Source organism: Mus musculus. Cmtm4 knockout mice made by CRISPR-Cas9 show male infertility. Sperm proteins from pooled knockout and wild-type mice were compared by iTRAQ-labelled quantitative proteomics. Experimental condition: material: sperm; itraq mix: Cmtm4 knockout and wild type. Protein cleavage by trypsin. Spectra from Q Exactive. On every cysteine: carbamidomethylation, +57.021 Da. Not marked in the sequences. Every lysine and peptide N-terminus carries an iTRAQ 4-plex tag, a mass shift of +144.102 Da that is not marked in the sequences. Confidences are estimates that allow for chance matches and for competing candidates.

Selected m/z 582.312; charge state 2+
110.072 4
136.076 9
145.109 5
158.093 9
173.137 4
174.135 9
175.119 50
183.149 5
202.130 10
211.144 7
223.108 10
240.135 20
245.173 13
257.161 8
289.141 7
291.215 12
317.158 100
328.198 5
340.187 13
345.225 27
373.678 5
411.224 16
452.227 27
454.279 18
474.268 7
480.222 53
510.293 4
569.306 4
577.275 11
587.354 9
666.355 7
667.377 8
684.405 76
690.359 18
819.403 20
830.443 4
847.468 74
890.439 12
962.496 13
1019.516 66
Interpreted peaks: 317.158 [b2], 684.405 [y6], 847.468 [y7], 480.222 [b3], 175.119 [y1], 345.225 [y3], 452.227 [a3], 819.403 [b6], 690.359 [b5], 411.224 [int(PLEA)], 962.496 [y8], 340.187 [int(PLE)], 890.439 [b7], 577.275 [b4], 202.130 [b1], 136.076 [imm Y], 158.093 [y1-NH3], 174.135 [a1], 587.354 [y5], 667.377 [y6-NH3], 257.161 [y2-NH3], 474.268 [y4], 211.144 [int(PL)], 183.149 [int(PL-CO)], 145.109 [tag ion], 328.198 [y3-NH3], 830.443 [y7-NH3], 510.293 [int(PLEAV)]
Hits:
#1 GDYPLEAVR 99%
PTMs: only the fixed ones
Molecular formula: C49[13C]3H82N13[15N]O16
Theoretical neutral mass: 1162.6104 Da
Intensity explained: 78%
Bond coverage: 8 of 8
Taxon: Mus musculus
Order not fixed by the main ion series: none